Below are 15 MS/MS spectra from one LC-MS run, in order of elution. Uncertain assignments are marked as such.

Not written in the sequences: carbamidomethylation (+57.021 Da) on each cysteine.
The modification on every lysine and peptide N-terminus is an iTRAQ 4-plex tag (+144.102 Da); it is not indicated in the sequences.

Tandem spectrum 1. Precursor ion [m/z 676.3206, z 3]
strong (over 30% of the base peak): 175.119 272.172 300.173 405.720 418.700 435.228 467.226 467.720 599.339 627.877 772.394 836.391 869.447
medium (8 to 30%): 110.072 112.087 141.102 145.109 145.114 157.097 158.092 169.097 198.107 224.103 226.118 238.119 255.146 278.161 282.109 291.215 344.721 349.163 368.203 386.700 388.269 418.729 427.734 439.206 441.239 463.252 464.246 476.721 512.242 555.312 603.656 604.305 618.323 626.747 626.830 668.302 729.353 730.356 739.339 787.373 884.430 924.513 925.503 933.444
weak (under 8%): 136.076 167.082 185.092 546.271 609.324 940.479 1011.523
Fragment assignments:
- Imm-R-NH3, 112.087
- whole tag, 145.109
- y1-NH3, 158.092
- y1, 175.119
- internal-PAG, 226.118
- b4-H3PO4²⁺, 300.173
- b4²⁺, 349.163
- y8-CH4SO²⁺, 386.700
- y8²⁺, 418.700
- b7-H3PO4²⁺, 427.734
- y9-CH4SO²⁺, 435.228
- b6-H2O²⁺, 439.206
- b8-H3PO4²⁺, 463.252
- y4, 464.246
- y9²⁺, 467.226
- b7-H2O²⁺, 467.720
- b7²⁺, 476.721
- b8²⁺, 512.242
- b4-H3PO4, 599.339
- y6-CH4SO, 604.305
- y6, 668.302
- y7, 739.339
- y8-CH4SO, 772.394
- y8, 836.391
- y9-CH4SO, 869.447
- b8-H3PO4, 925.503
- y9, 933.444
- y10-CH4SO, 940.479
- y11-CH4SO, 1011.523
Suggested sequence: RNTT(ph)PTGAAPPAGM(ox)TSTR [good, 90%]; or RNT(ph)TPTGAAPPAGM(ox)TSTR [speculative, 10%]
Localization is not certain.

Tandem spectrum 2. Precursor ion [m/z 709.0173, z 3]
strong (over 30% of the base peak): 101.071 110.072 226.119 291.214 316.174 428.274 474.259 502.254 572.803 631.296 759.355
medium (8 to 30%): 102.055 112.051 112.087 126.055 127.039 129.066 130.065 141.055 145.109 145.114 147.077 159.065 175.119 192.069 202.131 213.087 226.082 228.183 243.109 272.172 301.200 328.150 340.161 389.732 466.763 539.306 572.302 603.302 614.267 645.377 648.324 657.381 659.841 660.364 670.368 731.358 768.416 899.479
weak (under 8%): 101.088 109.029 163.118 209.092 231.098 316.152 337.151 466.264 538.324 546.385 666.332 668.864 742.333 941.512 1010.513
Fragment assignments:
- Imm-Q, 101.071
- Imm-E, 102.055
- Imm-H, 110.072
- whole tag, 145.109
- b1, 202.131
- internal-QP, 226.119
- internal-QN, 243.109
- y1, 291.214
- b2, 316.174
- internal-PQN, 340.161
- y2, 428.274
- a3, 474.259
- b3, 502.254
- y3-H2O, 538.324
- y3-NH3, 539.306
- a4, 603.302
- b4-NH3, 614.267
- b4, 631.296
- y4, 657.381
- a5, 731.358
- b5-NH3, 742.333
- b5, 759.355
- y5-NH3, 768.416
- y6, 899.479
- y7-NH3, 1010.513
Suggested sequence: GNWEQPQNQNQTQHK [firm, 99%]

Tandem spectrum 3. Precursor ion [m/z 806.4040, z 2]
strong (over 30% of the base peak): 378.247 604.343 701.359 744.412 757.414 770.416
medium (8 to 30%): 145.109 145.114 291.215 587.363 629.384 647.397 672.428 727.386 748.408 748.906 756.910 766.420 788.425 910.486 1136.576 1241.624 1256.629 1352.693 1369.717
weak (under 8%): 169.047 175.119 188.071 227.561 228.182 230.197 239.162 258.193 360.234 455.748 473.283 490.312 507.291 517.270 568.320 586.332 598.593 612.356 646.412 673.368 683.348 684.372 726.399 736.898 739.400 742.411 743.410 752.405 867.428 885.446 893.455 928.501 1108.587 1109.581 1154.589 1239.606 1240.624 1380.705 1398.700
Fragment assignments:
- whole tag, 145.109
- a1, 230.197
- b1, 258.193
- y1, 291.215
- y2-H2O, 360.234
- y2, 378.247
- b7-H3PO4²⁺, 455.748
- b3, 473.283
- y3, 507.291
- y4-H2O, 586.332
- y4, 604.343
- b4-NH3, 612.356
- b4, 629.384
- y5-H3PO4, 673.368
- b5-H2O, 726.399
- b5-NH3, 727.386
- b5, 744.412
- precursor-H3PO4²⁺, 757.414
- y6-H3PO4, 770.416
- y7-H3PO4, 885.446
- b7-H3PO4, 910.486
- b9-H3PO4, 1136.576
- y10-H3PO4, 1256.629
Suggested sequence: ISQRDPS(ph)PESK [firm, 99%]

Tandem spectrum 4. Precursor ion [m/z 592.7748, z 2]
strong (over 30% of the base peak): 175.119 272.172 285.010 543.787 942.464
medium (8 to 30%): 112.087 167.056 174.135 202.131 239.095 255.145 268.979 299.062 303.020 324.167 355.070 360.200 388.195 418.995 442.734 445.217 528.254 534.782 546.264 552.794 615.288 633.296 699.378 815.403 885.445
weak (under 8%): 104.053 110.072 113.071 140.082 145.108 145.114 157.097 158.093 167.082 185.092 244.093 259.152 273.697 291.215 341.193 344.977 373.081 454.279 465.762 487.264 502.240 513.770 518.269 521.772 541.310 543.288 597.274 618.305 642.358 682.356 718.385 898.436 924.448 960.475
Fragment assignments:
- Imm-R-NH3, 112.087
- whole tag, 145.108
- y1-NH3, 158.093
- a1, 174.135
- y1, 175.119
- b1, 202.131
- internal-GEG, 244.093
- y2-NH3, 255.145
- b2, 259.152
- y2, 272.172
- y3-H3PO4, 341.193
- a3, 360.200
- b3, 388.195
- b4, 445.217
- y4-H3PO4, 454.279
- a5, 518.269
- b5-H2O, 528.254
- y5-H3PO4, 541.310
- precursor-H3PO4²⁺, 543.787
- b5, 546.264
- b6-H2O, 615.288
- b6, 633.296
- y6-H3PO4, 642.358
- y7-H3PO4, 699.378
- b8-H3PO4, 815.403
- y9-H3PO4, 885.445
Suggested sequence: GGEGTSLS(ph)PR [firm, 99%]

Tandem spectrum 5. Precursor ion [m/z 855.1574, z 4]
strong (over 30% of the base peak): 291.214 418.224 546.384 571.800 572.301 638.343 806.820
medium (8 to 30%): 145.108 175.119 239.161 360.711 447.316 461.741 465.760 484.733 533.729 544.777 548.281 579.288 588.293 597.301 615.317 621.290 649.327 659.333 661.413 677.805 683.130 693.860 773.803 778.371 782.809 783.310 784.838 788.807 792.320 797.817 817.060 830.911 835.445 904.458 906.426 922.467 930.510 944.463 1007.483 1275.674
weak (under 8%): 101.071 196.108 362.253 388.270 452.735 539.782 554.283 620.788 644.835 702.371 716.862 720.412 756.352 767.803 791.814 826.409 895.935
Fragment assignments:
- Imm-Q, 101.071
- whole tag, 145.108
- y1, 175.119
- b4²⁺, 360.711
- b5²⁺, 418.224
- b6-H2O²⁺, 452.735
- b6²⁺, 461.741
- b8-H3PO4²⁺, 544.777
- y6, 548.281
- b9-H3PO4²⁺, 588.293
- y11²⁺, 638.343
- b10-H3PO4²⁺, 644.835
- y7, 649.327
- y12-NH3²⁺, 693.860
- y12²⁺, 702.371
- b12-H3PO4²⁺, 716.862
- b4, 720.412
- y8, 778.371
- b5, 835.445
- y15²⁺, 895.935
- b6-H2O, 904.458
- y9, 906.426
- b6, 922.467
- y16²⁺, 944.463
- y18-H2O²⁺, 1007.483
- y11, 1275.674
Suggested sequence: STKDDSPS(ph)SLGSPEEEQPKQETGASASR [tentative, 50%]; or STKDDS(ph)PSSLGSPEEEQPKQETGASASR [speculative, 25%]; or STKDDSPSSLGS(ph)PEEEQPKQETGASASR [speculative, 15%]; or STKDDSPSS(ph)LGSPEEEQPKQETGASASR [speculative, 5%]
Localization is not certain.

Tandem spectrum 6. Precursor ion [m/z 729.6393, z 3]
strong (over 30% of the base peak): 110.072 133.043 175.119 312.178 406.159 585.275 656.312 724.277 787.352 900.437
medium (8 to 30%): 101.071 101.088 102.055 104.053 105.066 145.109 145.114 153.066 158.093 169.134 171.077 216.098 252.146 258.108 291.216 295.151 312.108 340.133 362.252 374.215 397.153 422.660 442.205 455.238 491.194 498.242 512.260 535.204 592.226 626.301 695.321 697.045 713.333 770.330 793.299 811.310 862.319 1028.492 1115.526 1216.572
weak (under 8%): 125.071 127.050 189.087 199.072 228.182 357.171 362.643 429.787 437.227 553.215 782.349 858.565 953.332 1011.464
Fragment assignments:
- Imm-Q, 101.071
- Imm-E, 102.055
- Imm-M, 104.053
- Imm-H, 110.072
- Imm-C(cam), 133.043
- whole tag, 145.109
- y1-NH3, 158.093
- internal-TS-H2O, 171.077
- y1, 175.119
- internal-TS, 189.087
- internal-SQ, 216.098
- y2-NH3, 295.151
- b1, 312.108
- y2, 312.178
- y8-NH3²⁺, 442.205
- b4-H3PO4, 455.238
- y4, 498.242
- b5-H3PO4, 512.260
- b4-H2O, 535.204
- b4, 553.215
- y5, 585.275
- b5-H2O, 592.226
- b6-H3PO4, 626.301
- y6, 656.312
- b7-H3PO4, 713.333
- b6, 724.277
- y7-NH3, 770.330
- y7, 787.352
- b7-H2O, 793.299
- b7, 811.310
- y8, 900.437
- b8-H2O, 953.332
- y9-NH3, 1011.464
- y9, 1028.492
- y10, 1115.526
- y11, 1216.572
Suggested sequence: S(ph)GPSGNSCTSQLMASGEHR [firm, 98%]

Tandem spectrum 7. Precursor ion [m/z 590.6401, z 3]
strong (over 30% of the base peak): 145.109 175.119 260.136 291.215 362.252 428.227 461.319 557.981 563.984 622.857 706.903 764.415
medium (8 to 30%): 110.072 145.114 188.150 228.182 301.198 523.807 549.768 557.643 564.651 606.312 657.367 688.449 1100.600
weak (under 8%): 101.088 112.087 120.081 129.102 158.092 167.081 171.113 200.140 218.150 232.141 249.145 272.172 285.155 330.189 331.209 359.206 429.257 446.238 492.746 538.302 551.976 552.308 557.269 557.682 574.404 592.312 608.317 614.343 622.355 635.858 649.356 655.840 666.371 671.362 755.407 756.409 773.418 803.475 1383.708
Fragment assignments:
- Imm-R-NH3, 112.087
- whole tag, 145.109
- internal-VA, 171.113
- a1, 232.141
- b1, 260.136
- y1, 291.215
- a2, 331.209
- b2, 359.206
- y2, 362.252
- b3-H3PO4, 428.227
- y3, 461.319
- b8-H3PO4²⁺, 492.746
- y8²⁺, 523.807
- b9-H3PO4²⁺, 549.768
- internal-PTSRD, 557.269
- precursor-H3PO4³⁺, 557.981
- y4, 574.404
- b10-H3PO4²⁺, 606.312
- y10-NH3²⁺, 614.343
- y10²⁺, 622.857
- b11-H3PO4²⁺, 655.840
- y11-H3PO4²⁺, 657.367
- y5, 688.449
- y12-H3PO4²⁺, 706.903
- y6, 803.475
Suggested sequence: DVS(ph)PTSRDNLVAK [firm, 98%]

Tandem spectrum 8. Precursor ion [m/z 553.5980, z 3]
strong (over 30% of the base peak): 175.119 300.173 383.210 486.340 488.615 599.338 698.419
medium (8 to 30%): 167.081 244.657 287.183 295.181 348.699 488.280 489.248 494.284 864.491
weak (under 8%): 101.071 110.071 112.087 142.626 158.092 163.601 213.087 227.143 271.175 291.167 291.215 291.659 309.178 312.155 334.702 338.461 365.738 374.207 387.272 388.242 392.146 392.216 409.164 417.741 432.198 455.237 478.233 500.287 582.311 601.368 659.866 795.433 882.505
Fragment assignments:
- Imm-Q, 101.071
- Imm-R-NH3, 112.087
- y1-NH3, 158.092
- y1, 175.119
- internal-PD, 213.087
- y2-NH3, 271.175
- b4-H3PO4²⁺, 300.173
- internal-PDV, 312.155
- b5-H3PO4²⁺, 348.699
- y3, 387.272
- b2, 388.242
- b6-H3PO4²⁺, 432.198
- y4, 486.340
- b4-H3PO4, 599.338
- y5, 601.368
- y6, 698.419
- y8-H3PO4, 864.491
Suggested sequence: SRQT(ph)PS(ph)PDVVLR [good, 95%]

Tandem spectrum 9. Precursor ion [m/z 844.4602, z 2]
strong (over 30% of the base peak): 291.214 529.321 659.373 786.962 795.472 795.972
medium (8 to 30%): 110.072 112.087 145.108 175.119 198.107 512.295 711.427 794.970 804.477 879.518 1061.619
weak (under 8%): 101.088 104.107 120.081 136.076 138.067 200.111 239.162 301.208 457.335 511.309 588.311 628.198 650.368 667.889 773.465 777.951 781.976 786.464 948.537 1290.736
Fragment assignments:
- Imm-R-NH3, 112.087
- Imm-F, 120.081
- whole tag, 145.108
- y1, 291.214
- b1, 301.208
- b3-H2O, 511.309
- b3-NH3, 512.295
- b3, 529.321
- b10-H3PO4²⁺, 650.368
- b5-H3PO4, 711.427
- precursor-H3PO4²⁺, 795.472
- precursor-H3PO4²⁺ iso1, 795.972
- y6, 879.518
- y7-H3PO4, 948.537
- y8-H3PO4, 1061.619
Suggested sequence: RIDIS(ph)PSTFRK [firm, 99%]

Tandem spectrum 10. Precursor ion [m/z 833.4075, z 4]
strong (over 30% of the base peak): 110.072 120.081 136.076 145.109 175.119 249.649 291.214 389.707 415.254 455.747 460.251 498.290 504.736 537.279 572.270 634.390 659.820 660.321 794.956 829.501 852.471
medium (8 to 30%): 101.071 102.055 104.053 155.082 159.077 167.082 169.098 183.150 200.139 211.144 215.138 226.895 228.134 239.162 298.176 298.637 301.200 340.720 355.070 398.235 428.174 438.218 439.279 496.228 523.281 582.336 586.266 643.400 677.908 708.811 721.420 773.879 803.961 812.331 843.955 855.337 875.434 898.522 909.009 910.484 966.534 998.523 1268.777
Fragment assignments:
- Imm-Q, 101.071
- Imm-M, 104.053
- Imm-F, 120.081
- Imm-Y, 136.076
- whole tag, 145.109
- y1, 175.119
- internal-PL-CO, 183.150
- internal-NL-CO, 200.139
- internal-PL, 211.144
- b2²⁺, 215.138
- internal-NL, 228.134
- b3-H3PO4²⁺, 249.649
- b4-H3PO4²⁺, 298.176
- b3²⁺, 298.637
- b6-H3PO4²⁺, 398.235
- y6²⁺, 415.254
- b6-H2O²⁺, 438.218
- b7-H3PO4²⁺, 455.747
- y4, 460.251
- b3-H3PO4, 498.290
- b7²⁺, 504.736
- b8-H3PO4²⁺, 537.279
- b8²⁺, 586.266
- y9-H3PO4²⁺, 634.390
- b10-H3PO4²⁺, 659.820
- b10-H3PO4²⁺ iso1, 660.321
- y10-H3PO4²⁺, 677.908
- b10²⁺, 708.811
- y11-H3PO4²⁺, 721.420
- b12-H3PO4²⁺, 773.879
- y12-H3PO4²⁺, 794.956
- y6, 829.501
- y13-H3PO4²⁺, 852.471
- b6-H2O, 875.434
- y7-H3PO4, 898.522
- y14-H3PO4²⁺, 909.009
- b7-H3PO4, 910.484
Suggested sequence: QRS(ph)PLSDYMNLDFSSPKS(ph)PKPSTR [firm, 98%]

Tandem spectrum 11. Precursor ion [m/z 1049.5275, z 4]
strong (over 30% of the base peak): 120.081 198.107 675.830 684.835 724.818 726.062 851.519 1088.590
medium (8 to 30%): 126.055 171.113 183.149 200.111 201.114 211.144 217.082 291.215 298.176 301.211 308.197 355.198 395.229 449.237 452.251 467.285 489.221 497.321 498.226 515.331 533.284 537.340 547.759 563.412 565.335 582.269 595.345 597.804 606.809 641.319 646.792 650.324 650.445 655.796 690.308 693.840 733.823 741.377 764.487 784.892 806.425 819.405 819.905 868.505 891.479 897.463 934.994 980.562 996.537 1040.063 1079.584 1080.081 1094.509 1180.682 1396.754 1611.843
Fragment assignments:
- Imm-F, 120.081
- internal-GI, 171.113
- internal-PL-CO, 183.149
- internal-PL, 211.144
- internal-SE, 217.082
- y1, 291.215
- b4-H3PO4²⁺, 298.176
- b1, 301.211
- internal-PPL, 308.197
- internal-PLSG, 355.198
- internal-PPLS, 395.229
- b7-H3PO4²⁺, 449.237
- internal-PPLSG, 452.251
- b3-H3PO4, 467.285
- b7-H2O²⁺, 489.221
- b7²⁺, 498.226
- b8²⁺, 547.759
- y2, 563.412
- internal-PPLSGI, 565.335
- b9-H2O²⁺, 582.269
- b4-H3PO4, 595.345
- b10-H3PO4²⁺, 606.809
- b10-H2O²⁺, 646.792
- b11-H3PO4²⁺, 650.324
- y3, 650.445
- b10²⁺, 655.796
- b11-H2O²⁺, 690.308
- b12-H3PO4²⁺, 693.840
- y18³⁺, 726.062
- b12-H2O²⁺, 733.823
- y4, 764.487
- y12²⁺, 806.425
- y5, 851.519
- y14²⁺, 891.479
- b7-H3PO4, 897.463
- y15²⁺, 934.994
- y6, 980.562
- b8-H3PO4, 996.537
- y17²⁺, 1040.063
- y18-H2O²⁺, 1079.584
- y18-NH3²⁺, 1080.081
- y18²⁺, 1088.590
- b8, 1094.509
- y8, 1180.682
- y10, 1396.754
- y12, 1611.843
Suggested sequence: RPS(ph)QSSQVSESSLSSFTPPLSGINTSESLESNSKK [good, 90%]

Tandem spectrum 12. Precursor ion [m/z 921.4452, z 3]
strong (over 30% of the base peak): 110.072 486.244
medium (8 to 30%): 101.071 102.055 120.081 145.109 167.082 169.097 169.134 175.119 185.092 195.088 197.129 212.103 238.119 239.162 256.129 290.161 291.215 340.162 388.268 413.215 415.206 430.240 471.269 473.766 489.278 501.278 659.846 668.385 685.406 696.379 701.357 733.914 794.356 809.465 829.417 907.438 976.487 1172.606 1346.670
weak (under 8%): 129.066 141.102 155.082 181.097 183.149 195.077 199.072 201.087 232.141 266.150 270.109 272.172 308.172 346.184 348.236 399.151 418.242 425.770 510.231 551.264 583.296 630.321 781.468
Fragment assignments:
- Imm-Q, 101.071
- Imm-E, 102.055
- Imm-H, 110.072
- Imm-F, 120.081
- internal-AP-CO, 141.102
- whole tag, 145.109
- internal-SP-H2O, 167.082
- internal-AP, 169.097
- internal-PV-CO, 169.134
- y1, 175.119
- internal-SP, 185.092
- internal-HG, 195.088
- internal-PV, 197.129
- internal-AE, 201.087
- b1, 232.141
- internal-APS-H2O, 238.119
- internal-APS, 256.129
- internal-IHG, 308.172
- b2, 346.184
- y4-NH3, 413.215
- y4, 430.240
- b8-H3PO4²⁺, 473.766
- b4-H3PO4, 486.244
- y5, 501.278
- b9²⁺, 551.264
- b5-H3PO4, 583.296
- y6, 630.321
- b12-H3PO4²⁺, 659.846
- b6-H3PO4, 696.379
- y7, 701.357
- b6, 794.356
- b7-H3PO4, 809.465
- y8, 829.417
- b7, 907.438
- y9, 976.487
- y11, 1172.606
- y13, 1346.670
Suggested sequence: SNS(ph)APLIHGLSDSSPVFQAEAPSAR [firm, 98%]

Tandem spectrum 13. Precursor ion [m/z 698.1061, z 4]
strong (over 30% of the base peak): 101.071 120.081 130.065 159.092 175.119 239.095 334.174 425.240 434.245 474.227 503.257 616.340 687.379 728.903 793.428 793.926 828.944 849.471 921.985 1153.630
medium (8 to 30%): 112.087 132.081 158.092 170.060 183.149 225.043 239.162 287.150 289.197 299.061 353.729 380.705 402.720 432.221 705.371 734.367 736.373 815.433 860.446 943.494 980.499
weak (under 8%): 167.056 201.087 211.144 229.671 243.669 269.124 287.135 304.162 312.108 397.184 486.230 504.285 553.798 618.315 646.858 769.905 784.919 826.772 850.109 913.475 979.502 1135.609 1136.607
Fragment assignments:
- Imm-Q, 101.071
- Imm-R-NH3, 112.087
- Imm-F, 120.081
- y1-NH3, 158.092
- Imm-W, 159.092
- y1, 175.119
- internal-PI-CO, 183.149
- internal-AE, 201.087
- internal-PI, 211.144
- b2-H3PO4²⁺, 243.669
- y2-NH3, 287.135
- y2, 304.162
- b1, 312.108
- b3-H2O²⁺, 334.174
- b5-H3PO4²⁺, 425.240
- y3, 432.221
- b5²⁺, 474.227
- y4-NH3, 486.230
- y4, 503.257
- b7-H3PO4²⁺, 553.798
- y5, 616.340
- b8-H3PO4²⁺, 618.315
- y11-NH3²⁺, 646.858
- y6, 687.379
- y12²⁺, 728.903
- b10-H3PO4²⁺, 769.905
- y13-NH3²⁺, 784.919
- y13²⁺, 793.428
- y13²⁺ iso1, 793.926
- y7, 815.433
- y19³⁺, 826.772
- y14²⁺, 828.944
- b5-H3PO4, 849.471
- y15-NH3²⁺, 913.475
- y15²⁺, 921.985
- y8, 943.494
- y16²⁺, 979.502
- y10-NH3, 1136.607
- y10, 1153.630
Suggested sequence: S(ph)KTFDWAEFRPIQQALAQER [good, 95%]; or SKT(ph)FDWAEFRPIQQALAQER [speculative, 5%]
Localization is not certain.

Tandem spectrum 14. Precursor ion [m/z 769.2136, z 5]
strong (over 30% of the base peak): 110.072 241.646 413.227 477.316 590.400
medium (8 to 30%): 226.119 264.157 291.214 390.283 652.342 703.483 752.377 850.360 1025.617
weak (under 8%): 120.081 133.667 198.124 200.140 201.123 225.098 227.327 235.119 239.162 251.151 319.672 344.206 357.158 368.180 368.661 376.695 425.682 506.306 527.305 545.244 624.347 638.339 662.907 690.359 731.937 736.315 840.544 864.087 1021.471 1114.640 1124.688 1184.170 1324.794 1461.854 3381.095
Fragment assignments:
- Imm-H, 110.072
- internal-PQ-CO, 198.124
- internal-SL, 201.123
- internal-HS, 225.098
- internal-PQ, 226.119
- internal-HP, 235.119
- y3²⁺, 239.162
- internal-LH, 251.151
- y1, 291.214
- b2, 344.206
- internal-PQM, 357.158
- y2, 390.283
- b3-H3PO4, 413.227
- y3, 477.316
- y4, 590.400
- b5-H3PO4, 638.339
- y11²⁺, 662.907
- y5, 703.483
- b5, 736.315
- b6-H3PO4, 752.377
- y6, 840.544
- b6, 850.360
- y8, 1025.617
- y19²⁺, 1114.640
- y9, 1124.688
- y11, 1324.794
- y12, 1461.854
Suggested sequence: QAS(ph)PQNLGSSGLLHPQMSPLLHSLVGQHILSVK [good, 90%]

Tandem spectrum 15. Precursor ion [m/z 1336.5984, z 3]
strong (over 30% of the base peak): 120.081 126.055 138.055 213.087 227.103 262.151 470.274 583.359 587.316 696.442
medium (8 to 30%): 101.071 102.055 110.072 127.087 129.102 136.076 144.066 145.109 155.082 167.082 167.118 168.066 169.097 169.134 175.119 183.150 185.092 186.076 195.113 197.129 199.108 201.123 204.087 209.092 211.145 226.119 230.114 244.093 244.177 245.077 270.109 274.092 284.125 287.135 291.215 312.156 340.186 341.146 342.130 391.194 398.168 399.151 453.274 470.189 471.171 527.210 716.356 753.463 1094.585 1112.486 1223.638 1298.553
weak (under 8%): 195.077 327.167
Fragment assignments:
- Imm-Q, 101.071
- Imm-E, 102.055
- whole tag, 145.109
- y1, 175.119
- b1, 244.177
- y2, 262.151
- internal-GPD, 270.109
- internal-GPE, 284.125
- internal-PEL, 340.186
- internal-PDQ, 341.146
- internal-PED, 342.130
- y3, 391.194
- internal-GPDQ, 398.168
- internal-GPED, 399.151
- internal-PELL, 453.274
- internal-PEDQ, 470.189
- b3, 470.274
- internal-PEDE, 471.171
- b4, 583.359
- y5, 587.316
- b5, 696.442
- y6, 716.356
- b6, 753.463
- b9, 1094.585
Suggested sequence: VPELLGPEDQLVLGPDQPEDEVGES(ph)S(ph)EEEPVESR [good, 90%]

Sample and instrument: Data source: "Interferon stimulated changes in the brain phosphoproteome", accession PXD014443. The material is from Mus musculus. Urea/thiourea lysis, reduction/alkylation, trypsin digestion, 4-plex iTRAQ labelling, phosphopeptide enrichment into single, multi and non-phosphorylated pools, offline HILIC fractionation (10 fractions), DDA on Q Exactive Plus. Digested with trypsin.